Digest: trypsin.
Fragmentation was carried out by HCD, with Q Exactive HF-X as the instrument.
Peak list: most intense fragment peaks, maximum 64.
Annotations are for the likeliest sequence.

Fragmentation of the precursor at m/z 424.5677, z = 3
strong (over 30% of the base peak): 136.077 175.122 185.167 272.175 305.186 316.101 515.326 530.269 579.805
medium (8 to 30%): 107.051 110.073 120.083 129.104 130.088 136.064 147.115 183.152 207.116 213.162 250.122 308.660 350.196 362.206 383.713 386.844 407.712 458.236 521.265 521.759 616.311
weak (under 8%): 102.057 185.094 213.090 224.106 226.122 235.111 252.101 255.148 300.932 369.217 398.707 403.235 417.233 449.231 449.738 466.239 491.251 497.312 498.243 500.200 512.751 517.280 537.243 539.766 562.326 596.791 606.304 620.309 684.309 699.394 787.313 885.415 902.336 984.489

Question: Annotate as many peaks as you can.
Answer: E immonium = 102.057, y1 = 175.122, a2 = 185.167, b2 = 213.162, y3 = 403.235, y7^2 = 466.239, y4 = 517.280, y8-H2O^2 = 521.265, y8-NH3^2 = 521.759, y8^2 = 530.269, y9^2 = 579.805

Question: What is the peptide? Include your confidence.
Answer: LVQREENLDR, 99%

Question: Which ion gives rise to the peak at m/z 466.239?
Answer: m/z 466.239 = y7^2; the last 7 residues (REENLDR), charge 2+.

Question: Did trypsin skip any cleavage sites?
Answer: Cleavage did not occur after R4; the total is 1.

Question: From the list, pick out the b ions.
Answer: b2.

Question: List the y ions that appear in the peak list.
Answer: y1, y3, y4, y7, y8 and y9.